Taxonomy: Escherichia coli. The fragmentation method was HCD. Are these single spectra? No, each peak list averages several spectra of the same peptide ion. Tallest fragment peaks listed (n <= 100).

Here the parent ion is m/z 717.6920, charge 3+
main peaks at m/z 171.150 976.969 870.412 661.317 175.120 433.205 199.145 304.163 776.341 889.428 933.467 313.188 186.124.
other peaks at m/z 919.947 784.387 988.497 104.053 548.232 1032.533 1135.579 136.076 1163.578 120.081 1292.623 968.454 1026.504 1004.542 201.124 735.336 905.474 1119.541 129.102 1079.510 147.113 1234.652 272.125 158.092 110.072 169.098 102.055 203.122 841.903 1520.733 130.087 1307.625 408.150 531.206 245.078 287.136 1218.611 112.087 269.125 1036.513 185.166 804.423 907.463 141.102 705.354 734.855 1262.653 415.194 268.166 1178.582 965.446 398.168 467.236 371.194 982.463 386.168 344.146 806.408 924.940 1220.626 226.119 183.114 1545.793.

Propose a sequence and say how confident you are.
VVNVGDVVEVMVLDIDEER, carrying a sodium ion in place of a proton (+21.982 Da) at an undetermined site
Certainty: 0.99

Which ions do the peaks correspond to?
175.120 = y1, 304.163 = y2, 433.205 = y3, 548.232 = y4, 661.317 = y5, 776.341 = y6, 889.428 = y7, 988.497 = y8, 1119.541 = y9, 1218.611 = y10, 1545.793 = y13, 841.903 = y14²⁺, 870.412 = y15²⁺, 919.947 = y16²⁺, 976.969 = y17²⁺, 1026.504 = y18²⁺, 199.145 = b2, 313.188 = b3, 705.354 = b7, 804.423 = b8, 933.467 = b9, 1032.533 = b10, 1163.578 = b11, 1262.653 = b12, 158.092 = y1-NH3, 287.136 = y2-NH3, 415.194 = y3-H2O, 531.206 = y4-NH3, 968.454 = y17-NH3²⁺, 171.150 = a2, 905.474 = a9, 1004.542 = a10, 1135.579 = a11, 1234.652 = a12, 245.078 = DE internal, 344.146 = DID internal, 408.150 = NVGD[+21.9819] internal, 102.055 = immonium E, 104.053 = immonium M, 112.087 = immonium R-NH3

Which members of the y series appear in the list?
y1, y2, y3, y4, y5, y6, y7, y8, y9, y10, y13, y14, y15, y16, y17 and y18.

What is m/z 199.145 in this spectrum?
m/z 199.145 is b2: the first 2 residues (VV), charge 1+.

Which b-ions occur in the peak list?
b2, b3, b7, b8, b9, b10, b11 and b12.